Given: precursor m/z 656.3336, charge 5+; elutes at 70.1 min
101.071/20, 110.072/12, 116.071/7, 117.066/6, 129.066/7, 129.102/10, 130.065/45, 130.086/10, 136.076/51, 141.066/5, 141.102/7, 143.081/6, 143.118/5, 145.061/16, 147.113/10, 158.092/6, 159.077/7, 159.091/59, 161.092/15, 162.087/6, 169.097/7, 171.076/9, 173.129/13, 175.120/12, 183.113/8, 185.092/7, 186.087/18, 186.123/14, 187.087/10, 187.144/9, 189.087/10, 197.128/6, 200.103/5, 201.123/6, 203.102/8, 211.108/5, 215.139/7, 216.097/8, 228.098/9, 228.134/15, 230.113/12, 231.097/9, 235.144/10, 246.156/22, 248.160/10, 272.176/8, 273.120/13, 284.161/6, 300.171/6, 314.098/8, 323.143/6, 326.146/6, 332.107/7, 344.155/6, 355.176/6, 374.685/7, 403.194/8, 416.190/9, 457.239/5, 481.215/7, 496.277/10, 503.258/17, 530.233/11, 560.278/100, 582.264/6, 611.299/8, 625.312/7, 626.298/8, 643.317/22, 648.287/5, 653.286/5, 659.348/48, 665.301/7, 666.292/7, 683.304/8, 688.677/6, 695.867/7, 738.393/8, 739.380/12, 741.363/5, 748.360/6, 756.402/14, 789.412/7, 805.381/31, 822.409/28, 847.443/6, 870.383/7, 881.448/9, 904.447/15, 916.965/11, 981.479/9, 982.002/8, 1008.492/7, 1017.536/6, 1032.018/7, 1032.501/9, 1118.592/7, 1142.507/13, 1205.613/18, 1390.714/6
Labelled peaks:
147.113,y(1)
248.160,y(2)
496.277,y(4)
611.299,y(5)
748.360,y(6)
374.685,y(6)++
805.381,y(7)
403.194,y(7)++
904.447,y(8)
1017.536,y(9)
1118.592,y(10)
1205.613,y(11)
1390.714,y(12)
695.867,y(12)++
881.448,y(15)++
916.965,y(16)++
981.479,y(17)++
1032.018,y(18)++
228.134,b(2)
457.239,b(4)
643.317,b(5)
756.402,b(6)
129.102,y(1)-H2O
130.086,y(1)-NH3
116.071,y(2)-NH3++
211.108,b(2)-NH3
625.312,b(5)-H2O
626.298,b(5)-NH3
738.393,b(6)-H2O
739.380,b(6)-NH3
326.146,NTQ-H2O internal
344.155,NTQ internal
416.190,TQW internal
530.233,NTQW internal
560.278,WK(cam)ST internal
101.071,Imm-Q
110.072,Imm-H
159.091,Imm-W
Proposed peptide: INTQWLLTSGTTEANAWK(cam)STLVGHDTFTK (probable, 90%)
Mods: carbamidomethylation on K18; Theoretical neutral mass: 3276.6415 Da; Mass error: -3.0 ppm; Intensity explained: 44%; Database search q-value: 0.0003; Species: Streptomyces avidinii; Neutral mass: 3276.632 Da

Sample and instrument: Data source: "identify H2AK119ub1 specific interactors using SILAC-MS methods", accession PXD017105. Sample: Homo sapiens. Recorded for this sample: strain: HEK293T; material: nuclear extract pull-down; extract: mononucleosome pull-down, in-gel digest; bait: H2AK119ub1 mononucleosome and unmodified H2A mononucleosome mixed. Enzyme used for proteolysis: trypsin. Peptides were fragmented with HCD and the spectra were recorded on Q Exactive.